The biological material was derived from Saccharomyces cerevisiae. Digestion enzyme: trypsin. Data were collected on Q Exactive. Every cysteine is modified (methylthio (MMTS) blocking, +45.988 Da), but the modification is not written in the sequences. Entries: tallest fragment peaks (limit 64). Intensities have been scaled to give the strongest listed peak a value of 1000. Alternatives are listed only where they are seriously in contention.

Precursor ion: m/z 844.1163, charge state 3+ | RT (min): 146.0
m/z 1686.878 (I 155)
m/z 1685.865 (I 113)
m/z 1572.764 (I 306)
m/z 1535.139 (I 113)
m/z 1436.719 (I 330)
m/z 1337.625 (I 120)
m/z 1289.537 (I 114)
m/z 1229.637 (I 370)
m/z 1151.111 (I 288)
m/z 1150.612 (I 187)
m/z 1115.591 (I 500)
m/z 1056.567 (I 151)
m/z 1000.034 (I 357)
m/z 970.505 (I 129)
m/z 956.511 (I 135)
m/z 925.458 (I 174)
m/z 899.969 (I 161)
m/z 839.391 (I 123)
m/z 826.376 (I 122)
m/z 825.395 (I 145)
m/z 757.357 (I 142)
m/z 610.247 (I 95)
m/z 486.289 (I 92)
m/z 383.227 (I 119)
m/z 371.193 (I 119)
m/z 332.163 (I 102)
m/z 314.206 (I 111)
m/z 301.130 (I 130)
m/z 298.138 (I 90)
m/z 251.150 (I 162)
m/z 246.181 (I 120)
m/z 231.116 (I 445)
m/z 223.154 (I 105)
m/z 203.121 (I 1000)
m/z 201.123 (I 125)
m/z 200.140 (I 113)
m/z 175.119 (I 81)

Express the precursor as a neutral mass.
With 1.00728 as the proton mass, (m/z − 1.00728) × 3 = 2529.327 Da.

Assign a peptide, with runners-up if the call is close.
VMTSISILLDEVNPEEKKEEVK
Certainty: 99%
Alternative assignments: none in contention

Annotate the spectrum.
y2 246.18
y9 1115.59
y10 1229.64
y13 1572.76
y14 1685.87
y15^2 899.97
y16^2 956.51
y17^2 1000.03
y18^2 1056.57
y20^2 1150.61
b2 231.12
b3 332.16
a2 203.12
SI internal 201.12
ISI internal 314.21
y20^2 isotope 1151.11
y14 isotope 1686.88